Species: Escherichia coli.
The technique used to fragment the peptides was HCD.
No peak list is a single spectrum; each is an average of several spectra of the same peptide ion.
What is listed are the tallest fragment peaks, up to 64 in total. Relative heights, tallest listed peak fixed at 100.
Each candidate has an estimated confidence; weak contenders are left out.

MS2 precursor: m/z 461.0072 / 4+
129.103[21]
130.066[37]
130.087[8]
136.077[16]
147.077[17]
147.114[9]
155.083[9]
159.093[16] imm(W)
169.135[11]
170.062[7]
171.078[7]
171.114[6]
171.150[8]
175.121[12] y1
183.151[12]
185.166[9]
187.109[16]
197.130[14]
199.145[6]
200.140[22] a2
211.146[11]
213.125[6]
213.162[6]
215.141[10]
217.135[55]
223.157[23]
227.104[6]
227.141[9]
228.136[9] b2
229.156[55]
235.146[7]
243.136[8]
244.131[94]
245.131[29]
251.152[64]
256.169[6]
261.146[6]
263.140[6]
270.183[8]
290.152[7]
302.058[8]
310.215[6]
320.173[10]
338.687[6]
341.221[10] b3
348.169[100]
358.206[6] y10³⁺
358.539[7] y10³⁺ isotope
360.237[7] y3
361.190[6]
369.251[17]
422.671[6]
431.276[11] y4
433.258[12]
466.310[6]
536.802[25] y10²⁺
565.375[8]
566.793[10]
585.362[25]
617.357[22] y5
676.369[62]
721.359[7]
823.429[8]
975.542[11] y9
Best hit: NLIEWLPGSTIWAGKR
Estimated probability: 0.90
Elemental formula: C86H133N23O22 | Calculated monoisotopic mass: 1839.9996 Da | Matched intensity: 15% | Bonds covered: 8 of 15 | Protein: Maltoporin (lamB, P02943) | Residues the ladder does not order: N1-L2, E4-L6, G8-I11, G14-K15